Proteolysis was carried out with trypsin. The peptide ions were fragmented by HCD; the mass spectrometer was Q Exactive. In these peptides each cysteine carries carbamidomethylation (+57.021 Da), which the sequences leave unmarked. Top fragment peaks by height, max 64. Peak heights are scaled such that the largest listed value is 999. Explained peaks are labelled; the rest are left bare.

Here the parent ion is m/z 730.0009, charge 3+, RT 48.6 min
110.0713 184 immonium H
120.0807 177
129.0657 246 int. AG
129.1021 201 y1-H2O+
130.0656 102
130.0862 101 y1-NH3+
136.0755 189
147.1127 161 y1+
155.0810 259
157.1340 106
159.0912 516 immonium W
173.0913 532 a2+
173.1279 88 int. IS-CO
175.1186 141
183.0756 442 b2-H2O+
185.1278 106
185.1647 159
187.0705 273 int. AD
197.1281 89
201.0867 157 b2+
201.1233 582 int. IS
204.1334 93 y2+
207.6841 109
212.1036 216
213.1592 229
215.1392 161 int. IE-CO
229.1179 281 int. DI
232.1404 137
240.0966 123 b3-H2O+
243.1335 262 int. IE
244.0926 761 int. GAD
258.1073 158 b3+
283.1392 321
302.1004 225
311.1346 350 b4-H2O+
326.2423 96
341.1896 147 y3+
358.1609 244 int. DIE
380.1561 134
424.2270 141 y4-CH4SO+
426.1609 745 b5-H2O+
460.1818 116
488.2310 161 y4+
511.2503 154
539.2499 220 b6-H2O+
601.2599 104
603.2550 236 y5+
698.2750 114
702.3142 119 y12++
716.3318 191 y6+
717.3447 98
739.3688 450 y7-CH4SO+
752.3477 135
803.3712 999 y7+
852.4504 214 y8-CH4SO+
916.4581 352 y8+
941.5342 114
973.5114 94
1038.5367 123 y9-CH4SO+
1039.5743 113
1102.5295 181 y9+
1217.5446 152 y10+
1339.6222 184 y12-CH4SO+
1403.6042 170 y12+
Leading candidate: EAGADIEVGEDWISLDM(ox)HGK (near certain)
Mods: oxidation on M17 | Chemical formula: C93H142N24O35S | Error: +0.8 ppm | Backbone bonds with an ion: 13 of 19 | Observed mass: 2186.981 Da